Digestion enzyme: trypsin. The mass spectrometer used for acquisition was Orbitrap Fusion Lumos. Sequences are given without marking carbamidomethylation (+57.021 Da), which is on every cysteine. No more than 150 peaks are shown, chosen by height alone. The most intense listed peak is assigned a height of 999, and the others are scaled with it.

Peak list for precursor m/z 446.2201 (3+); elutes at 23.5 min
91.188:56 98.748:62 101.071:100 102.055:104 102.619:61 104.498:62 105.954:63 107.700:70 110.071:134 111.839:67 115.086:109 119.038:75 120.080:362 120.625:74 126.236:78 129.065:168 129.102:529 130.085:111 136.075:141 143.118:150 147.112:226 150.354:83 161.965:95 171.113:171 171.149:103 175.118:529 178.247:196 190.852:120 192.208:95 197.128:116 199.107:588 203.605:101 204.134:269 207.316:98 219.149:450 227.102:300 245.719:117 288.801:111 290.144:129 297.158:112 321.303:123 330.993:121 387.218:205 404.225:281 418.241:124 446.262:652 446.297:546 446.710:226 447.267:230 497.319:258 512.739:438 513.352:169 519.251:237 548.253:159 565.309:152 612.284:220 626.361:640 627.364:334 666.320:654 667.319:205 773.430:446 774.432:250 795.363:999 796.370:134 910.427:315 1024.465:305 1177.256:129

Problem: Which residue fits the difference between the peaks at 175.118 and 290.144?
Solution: With a residue mass of 115.027, aspartate (D) matches the gap of 115.026.

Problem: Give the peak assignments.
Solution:
175.118	y1 +R
290.144	y2 +D
418.241	y3 +K
565.309	y4 +F
910.427	y7 +DET
1024.465	y8 +N
512.739	y8²⁺
548.253	y9²⁺ +A
612.284	y11²⁺ +GA
171.113	b2 +LG
143.118	a2
102.055	imm E
120.080	imm F

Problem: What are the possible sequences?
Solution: LGAANDETFKDR [99%]

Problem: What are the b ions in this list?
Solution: b2.